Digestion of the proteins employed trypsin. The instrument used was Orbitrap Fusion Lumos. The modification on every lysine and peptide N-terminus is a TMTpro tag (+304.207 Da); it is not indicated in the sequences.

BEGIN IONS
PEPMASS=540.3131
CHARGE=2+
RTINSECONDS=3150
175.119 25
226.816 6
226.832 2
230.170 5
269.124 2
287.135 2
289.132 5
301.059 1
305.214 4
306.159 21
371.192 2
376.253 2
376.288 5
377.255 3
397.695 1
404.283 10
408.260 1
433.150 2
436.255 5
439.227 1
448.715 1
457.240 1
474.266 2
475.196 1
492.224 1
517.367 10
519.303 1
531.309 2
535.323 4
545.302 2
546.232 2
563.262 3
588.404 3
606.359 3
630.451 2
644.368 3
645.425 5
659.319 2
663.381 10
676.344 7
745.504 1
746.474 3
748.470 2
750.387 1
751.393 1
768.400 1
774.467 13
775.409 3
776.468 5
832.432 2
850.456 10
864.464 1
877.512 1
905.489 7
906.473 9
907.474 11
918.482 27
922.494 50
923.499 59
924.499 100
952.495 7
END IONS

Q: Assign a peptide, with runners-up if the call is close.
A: VLAGEMR
Probability correct: 0.98

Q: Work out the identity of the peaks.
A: 175.12: y1, 306.16: y2, 774.47: b5, 404.28: b1, 517.37: b2, 676.34: y6, 289.13: y2-17, 376.29: a1, 645.43: b4, 305.21: intact tag, 588.40: b3, 746.47: a5, 563.26: y5, 546.23: y5-17, 531.31: prec-18^2+, 659.32: y6-17, 371.19: int. LAGE, 475.20: y4-17, 492.22: y4

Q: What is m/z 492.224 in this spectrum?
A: The identity of the m/z 492.224 peak is y4: the last 4 residues (GEMR), charge 1+.